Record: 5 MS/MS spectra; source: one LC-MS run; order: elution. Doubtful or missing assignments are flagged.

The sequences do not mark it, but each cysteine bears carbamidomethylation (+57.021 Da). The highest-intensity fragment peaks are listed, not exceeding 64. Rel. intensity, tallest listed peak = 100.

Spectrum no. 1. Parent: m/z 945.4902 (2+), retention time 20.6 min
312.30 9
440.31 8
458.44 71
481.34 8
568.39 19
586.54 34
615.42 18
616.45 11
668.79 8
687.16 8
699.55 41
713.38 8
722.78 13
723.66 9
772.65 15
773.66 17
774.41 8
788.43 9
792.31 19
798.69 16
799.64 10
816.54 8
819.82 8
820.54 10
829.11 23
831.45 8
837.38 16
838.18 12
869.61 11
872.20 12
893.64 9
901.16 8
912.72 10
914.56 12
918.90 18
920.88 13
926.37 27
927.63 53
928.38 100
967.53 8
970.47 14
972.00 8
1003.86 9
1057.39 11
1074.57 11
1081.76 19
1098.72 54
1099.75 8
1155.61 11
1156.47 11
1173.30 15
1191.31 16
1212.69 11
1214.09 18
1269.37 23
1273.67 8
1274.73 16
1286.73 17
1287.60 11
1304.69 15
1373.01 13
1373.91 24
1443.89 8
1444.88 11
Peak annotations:
* 458.44 = y4
* 586.54 = y5
* 699.55 = y6
* 773.66 = y14^2
* 792.31 = b7
* 798.69 = y7
* 799.64 = y7 iso1
* 869.61 = y8
* 1074.57 = b10-H2O
* 1081.76 = y10-NH3
* 1098.72 = y10
* 1099.75 = y10 iso1
* 1286.73 = b12-H2O
* 1287.60 = b12-H2O iso1
* 1304.69 = b12
* 1373.91 = y12
* 1444.88 = y13
Rank 1: TNETACN(+0.98)QTAVIKPLTK
Probability: 90%
Alternative assignments: TN(+0.98)ETACNQTAVIKPLTK (10%)
Positional isomers that this scan does not fully resolve.
Monoisotopic mass: 1888.9564 Da; Explained intensity: 36%

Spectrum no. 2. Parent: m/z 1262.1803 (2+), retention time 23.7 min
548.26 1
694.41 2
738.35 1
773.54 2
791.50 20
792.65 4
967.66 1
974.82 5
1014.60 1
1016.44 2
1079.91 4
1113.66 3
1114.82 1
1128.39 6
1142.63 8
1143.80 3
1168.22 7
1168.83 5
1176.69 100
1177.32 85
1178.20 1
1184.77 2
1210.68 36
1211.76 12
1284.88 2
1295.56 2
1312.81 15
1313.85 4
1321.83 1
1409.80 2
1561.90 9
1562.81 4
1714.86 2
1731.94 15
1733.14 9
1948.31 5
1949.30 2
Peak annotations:
* 694.41 = y6
* 773.54 = y7-H2O
* 791.50 = y7
* 792.65 = y7 iso1
* 974.82 = y17^2
* 1079.91 = y19^2
* 1113.66 = y10
* 1114.82 = y10 iso1
* 1128.39 = y20^2
* 1176.69 = y21^2
* 1184.77 = b11
* 1210.68 = y11
* 1211.76 = y11 iso1
* 1312.81 = b12
* 1313.85 = b12 iso1
* 1409.80 = b13
* 1714.86 = b16-NH3
* 1731.94 = b16
Rank 1: GLPPPLPQQQQQPPPQPPPQQPK isolated at M+1
Probability: 85%
Alternative assignments: none
Monoisotopic mass: 2521.3441 Da; Explained intensity: 61%

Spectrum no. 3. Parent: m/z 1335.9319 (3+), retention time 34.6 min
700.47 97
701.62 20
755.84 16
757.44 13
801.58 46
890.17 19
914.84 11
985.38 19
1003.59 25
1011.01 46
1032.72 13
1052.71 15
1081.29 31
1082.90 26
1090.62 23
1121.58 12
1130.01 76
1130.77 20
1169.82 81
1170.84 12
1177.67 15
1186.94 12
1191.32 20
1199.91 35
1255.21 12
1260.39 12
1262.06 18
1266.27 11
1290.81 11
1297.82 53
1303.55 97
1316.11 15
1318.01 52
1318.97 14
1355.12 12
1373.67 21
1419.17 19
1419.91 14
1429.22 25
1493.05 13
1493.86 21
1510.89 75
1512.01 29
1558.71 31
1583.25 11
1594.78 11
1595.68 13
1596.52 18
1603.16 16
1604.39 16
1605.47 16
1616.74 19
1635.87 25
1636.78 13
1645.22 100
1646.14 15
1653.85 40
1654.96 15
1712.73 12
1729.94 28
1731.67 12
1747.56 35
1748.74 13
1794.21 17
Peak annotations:
* 700.47 = y6
* 701.62 = y6 iso1
* 757.44 = b7-H2O
* 801.58 = y7
* 914.84 = y8
* 1003.59 = b9
* 1032.72 = y20-H3PO4^2
* 1081.29 = y21-H3PO4^2 or y20^2
* 1082.90 = y10
* 1130.01 = y21^2
* 1169.82 = y11
* 1170.84 = y11 iso1
* 1186.94 = y22^2
* 1199.91 = b22-H3PO4^2
* 1303.55 = prec-H3PO4^3
* 1419.17 = b25^2
* 1510.89 = y14
* 1512.01 = y14 iso1
* 1558.71 = y28^2
* 1603.16 = b29^2
* 1616.74 = b14-H2O or y29^2
* 1653.85 = b30^2
* 1747.56 = b15
* 1748.74 = b15 iso1
Rank 1: EGNTEEDDLEEEEDLPAAS(+79.97)KLTPEDSPALTPPSPFR
Probability: 65%
Alternative assignments: EGNTEEDDLEEEEDLPAASKLT(+79.97)PEDSPALTPPSPFR (15%)
Positional isomers that this scan does not fully resolve.

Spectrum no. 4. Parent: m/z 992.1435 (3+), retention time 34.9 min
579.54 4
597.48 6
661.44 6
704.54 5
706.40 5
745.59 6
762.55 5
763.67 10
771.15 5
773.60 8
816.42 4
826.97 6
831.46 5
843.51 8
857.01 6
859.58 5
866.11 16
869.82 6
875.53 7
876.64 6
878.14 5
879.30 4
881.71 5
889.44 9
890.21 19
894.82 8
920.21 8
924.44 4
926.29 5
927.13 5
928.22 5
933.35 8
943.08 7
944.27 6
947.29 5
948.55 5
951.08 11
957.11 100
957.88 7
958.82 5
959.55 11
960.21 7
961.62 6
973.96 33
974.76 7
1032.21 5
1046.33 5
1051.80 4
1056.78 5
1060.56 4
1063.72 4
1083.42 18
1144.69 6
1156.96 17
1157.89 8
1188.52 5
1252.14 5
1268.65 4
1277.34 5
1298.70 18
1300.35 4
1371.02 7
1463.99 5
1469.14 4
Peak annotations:
* 763.67 = y22^3
* 947.29 = y9
* 1083.42 = b21-H2O^2
Rank 1: KQSEPNSMDKNAGQVVSPQSAPACAENK isolated at M+2
Probability: 25%
Alternative assignments: none

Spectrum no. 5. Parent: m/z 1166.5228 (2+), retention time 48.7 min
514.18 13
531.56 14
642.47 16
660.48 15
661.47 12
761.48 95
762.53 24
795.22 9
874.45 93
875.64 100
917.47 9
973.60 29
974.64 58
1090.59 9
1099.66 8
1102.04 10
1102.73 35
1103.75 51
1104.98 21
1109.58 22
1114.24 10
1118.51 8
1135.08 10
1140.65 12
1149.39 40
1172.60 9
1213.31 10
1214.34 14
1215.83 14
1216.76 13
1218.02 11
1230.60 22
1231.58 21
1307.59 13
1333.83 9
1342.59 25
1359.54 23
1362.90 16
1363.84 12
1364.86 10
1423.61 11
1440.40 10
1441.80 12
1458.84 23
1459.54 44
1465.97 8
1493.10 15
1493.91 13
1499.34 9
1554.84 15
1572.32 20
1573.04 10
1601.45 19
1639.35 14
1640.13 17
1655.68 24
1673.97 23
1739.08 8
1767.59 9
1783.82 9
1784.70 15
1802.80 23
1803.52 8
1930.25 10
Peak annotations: none
Rank 1: no peptide assigned

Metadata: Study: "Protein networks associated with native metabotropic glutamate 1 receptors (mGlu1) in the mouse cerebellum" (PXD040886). Organism: Mus musculus. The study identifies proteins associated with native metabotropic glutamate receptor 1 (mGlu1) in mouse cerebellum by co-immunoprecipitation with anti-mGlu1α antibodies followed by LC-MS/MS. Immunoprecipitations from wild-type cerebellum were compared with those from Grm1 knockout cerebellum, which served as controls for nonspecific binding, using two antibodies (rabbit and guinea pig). Cerebellar P2 fractions solubilized in deoxycholate/NP-40/SDS, immunoprecipitated with anti-mGlu1α antibodies on Protein-A Dynabeads, short SDS-PAGE, in-gel trypsin digestion; nano-LC C18, LTQ Orbitrap XL, data-dependent top-10 CID, Sequest search. The sample: material: cerebellum; genotype: wild type; treatment: immunoprecipitation with anti-mGlu1α antibody. Peptides were produced with trypsin as the protease. The fragmentation method was CID. Fragment masses are of low resolution, good to about 0.5 m/z.